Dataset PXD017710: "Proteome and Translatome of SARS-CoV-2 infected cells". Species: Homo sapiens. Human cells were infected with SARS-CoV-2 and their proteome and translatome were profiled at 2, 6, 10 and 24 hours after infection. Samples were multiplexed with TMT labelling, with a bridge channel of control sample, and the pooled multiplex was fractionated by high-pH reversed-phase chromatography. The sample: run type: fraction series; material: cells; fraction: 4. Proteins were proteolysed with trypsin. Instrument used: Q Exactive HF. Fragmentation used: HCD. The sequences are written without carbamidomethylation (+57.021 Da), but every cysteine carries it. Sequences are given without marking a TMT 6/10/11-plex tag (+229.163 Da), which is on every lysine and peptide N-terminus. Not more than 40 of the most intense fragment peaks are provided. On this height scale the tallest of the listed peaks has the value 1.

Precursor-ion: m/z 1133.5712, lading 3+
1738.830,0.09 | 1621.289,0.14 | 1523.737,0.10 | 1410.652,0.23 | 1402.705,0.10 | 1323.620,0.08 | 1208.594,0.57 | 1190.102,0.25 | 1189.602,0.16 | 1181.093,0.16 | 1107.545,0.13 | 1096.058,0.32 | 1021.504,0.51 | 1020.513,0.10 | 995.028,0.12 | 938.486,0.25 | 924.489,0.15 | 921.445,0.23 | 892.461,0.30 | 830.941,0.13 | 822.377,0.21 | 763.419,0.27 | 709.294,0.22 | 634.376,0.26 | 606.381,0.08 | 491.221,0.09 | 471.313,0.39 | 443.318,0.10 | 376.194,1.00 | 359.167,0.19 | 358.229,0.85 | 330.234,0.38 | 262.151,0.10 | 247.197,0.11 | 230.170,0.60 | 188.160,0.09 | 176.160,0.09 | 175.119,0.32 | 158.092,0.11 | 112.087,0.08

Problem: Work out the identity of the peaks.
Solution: 112.087: imm(R-NH3), 158.092: y1-NH3, 175.119: y1, 230.170: whole tag, 262.151: y2, 330.234: a1, 358.229: b1, 359.167: y3-NH3, 376.194: y3, 443.318: a2, 471.313: b2, 491.221: y4, 606.381: a3, 634.376: b3, 709.294: y6, 763.419: b4, 822.377: y7, 830.941: b11^2, 892.461: b5, 921.445: y8, 938.486: b13^2, 995.028: b14^2, 1020.513: y9, 1021.504: b6, 1096.058: b16^2, 1107.545: y10, 1181.093: b18-H2O^2, 1189.602: y21^2, 1190.102: b18^2, 1208.594: y11, 1323.620: y12, 1402.705: b9-NH3, 1410.652: y13, 1523.737: y14, 1738.830: y16

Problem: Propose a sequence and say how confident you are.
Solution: QLYEEEIRELQSQISDTSVVLSMDNSR (99%)

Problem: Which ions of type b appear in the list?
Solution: b1, b2, b3, b4, b5, b6, b11, b13, b14, b16 and b18.

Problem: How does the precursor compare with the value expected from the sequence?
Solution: The expected m/z is 1133.5697, making the error +1.3 ppm.

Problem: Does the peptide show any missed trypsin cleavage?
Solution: Number missed: 1, directly after R8.

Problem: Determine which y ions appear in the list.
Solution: y1, y2, y3, y4, y6, y7, y8, y9, y10, y11, y12, y13, y14, y16 and y21.